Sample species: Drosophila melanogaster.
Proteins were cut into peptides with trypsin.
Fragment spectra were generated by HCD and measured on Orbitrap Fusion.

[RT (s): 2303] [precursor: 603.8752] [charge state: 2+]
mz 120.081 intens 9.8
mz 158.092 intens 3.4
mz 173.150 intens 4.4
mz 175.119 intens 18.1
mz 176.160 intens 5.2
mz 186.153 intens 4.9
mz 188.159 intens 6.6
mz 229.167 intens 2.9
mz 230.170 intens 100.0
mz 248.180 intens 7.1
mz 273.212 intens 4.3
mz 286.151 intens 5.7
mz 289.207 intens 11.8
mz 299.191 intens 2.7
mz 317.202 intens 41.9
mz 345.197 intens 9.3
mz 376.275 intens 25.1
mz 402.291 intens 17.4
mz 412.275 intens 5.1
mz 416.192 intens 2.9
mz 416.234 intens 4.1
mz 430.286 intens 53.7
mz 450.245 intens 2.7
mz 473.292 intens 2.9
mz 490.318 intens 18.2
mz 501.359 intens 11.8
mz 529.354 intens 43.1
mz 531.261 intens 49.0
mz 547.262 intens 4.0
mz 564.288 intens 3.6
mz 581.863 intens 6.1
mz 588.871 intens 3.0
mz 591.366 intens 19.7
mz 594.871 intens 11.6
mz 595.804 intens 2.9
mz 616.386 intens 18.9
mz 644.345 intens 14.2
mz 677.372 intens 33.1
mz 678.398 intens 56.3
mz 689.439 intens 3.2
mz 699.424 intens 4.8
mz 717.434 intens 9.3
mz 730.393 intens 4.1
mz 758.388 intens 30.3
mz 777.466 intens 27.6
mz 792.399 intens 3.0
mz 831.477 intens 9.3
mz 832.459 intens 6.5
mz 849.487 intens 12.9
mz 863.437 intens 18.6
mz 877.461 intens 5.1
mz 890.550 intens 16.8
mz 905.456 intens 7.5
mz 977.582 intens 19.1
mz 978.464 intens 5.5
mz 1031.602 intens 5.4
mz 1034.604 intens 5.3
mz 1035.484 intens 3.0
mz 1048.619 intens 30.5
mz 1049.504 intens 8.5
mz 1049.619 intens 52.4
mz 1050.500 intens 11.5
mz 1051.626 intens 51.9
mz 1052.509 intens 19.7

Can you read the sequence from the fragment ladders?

The neutral mass is 1205.736 Da for the 2+ precursor at m/z 603.8752.

Reading from the C-terminal end, the y series starts at water plus a proton (19.018):
y1 376.275: +357.257 = K(+229.16)
y2 490.318: +114.043 = N
y3 591.366: +101.048 = T
y4 678.398: +87.032 = S
y5 777.466: +99.068 = V
y6 890.550: +113.084 = L/I
Remainder from the last y ion to MH+: 316.19 = S with the terminal +229.16

The b-ion series, read from the N-terminus, with a start of 1.007 (one proton):
b1 317.202: +316.195 = S with the terminal +229.16
b2 430.286: +113.084 = L/I
b3 529.354: +99.068 = V
b4 616.386: +87.032 = S
b5 717.434: +101.048 = T
b6 831.477: +114.043 = N
How far from the last b ion to MH+ minus water? 357.26 = K(+229.16)

The spectrum matches (tmt)-SLVSTNK(tmt), whose calculated mass is 1205.739 Da. These steps cannot tell L from I.

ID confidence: near certain
Fragment assignments:
whole tag	230.170
a1+	289.207
b1+	317.202
y1+	376.275
a2+	402.291
b2-H2O+	412.275
b2+	430.286
y2-NH3+	473.292
y2+	490.318
a3+	501.359
b3+	529.354
y3+	591.366
prec-H2O++	594.871
b4+	616.386
y4+	678.398
a5+	689.439
b5-H2O+	699.424
b5+	717.434
y5+	777.466
b6+	831.477
y6+	890.550